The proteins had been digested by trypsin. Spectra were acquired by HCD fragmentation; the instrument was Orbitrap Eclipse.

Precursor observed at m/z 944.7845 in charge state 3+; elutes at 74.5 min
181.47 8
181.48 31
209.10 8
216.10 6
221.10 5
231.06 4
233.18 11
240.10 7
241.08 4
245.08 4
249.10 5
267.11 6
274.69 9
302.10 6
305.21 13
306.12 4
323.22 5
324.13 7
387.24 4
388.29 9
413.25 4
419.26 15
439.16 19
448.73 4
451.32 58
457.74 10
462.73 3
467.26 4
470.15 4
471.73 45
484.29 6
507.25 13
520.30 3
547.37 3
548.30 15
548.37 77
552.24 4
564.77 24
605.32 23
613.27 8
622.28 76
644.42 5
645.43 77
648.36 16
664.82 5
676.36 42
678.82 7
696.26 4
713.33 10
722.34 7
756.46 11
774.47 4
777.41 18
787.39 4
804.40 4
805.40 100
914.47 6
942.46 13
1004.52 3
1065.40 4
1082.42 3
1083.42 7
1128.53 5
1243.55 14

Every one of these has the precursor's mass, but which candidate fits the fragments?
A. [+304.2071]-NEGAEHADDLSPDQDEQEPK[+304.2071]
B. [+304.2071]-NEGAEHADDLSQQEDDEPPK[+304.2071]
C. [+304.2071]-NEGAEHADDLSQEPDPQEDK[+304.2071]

It is B, [+304.2071]-NEGAEHADDLSQQEDDEPPK[+304.2071].

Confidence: secure, 99%
Peak identities: b5 805.40 | y2 548.37 | y3 645.43 | b9^2 622.28 | y1 451.32 | b6^2 471.73 | b4 676.36 | b8^2 564.77 | b3 605.32 | internal HADD 439.16 | a5 777.41 | a4 648.36 | b1 419.26 | b2 548.30 | b9 1243.55 | cleaved tag 305.21 | b6 942.46 | b7^2 507.25 | y4-H2O 756.46 | b11-H2O^2 713.33 | y2^2 274.69 | b9-H2O^2 613.27 | internal HA 209.10 | b10^2 678.82 | b11^2 722.34 | internal HAD 324.13 | internal EH 267.11 | internal ADD 302.10 | internal SQ 216.10 | a6 914.47 | y3^2 323.22 | internal EH-H2O 249.10 | b8 1128.53 | b5-H2O 787.39 | internal DD 231.06 | internal ED 245.08 | y4 774.47 | b6-H2O^2 462.73 | y6 1004.52 | a2 520.30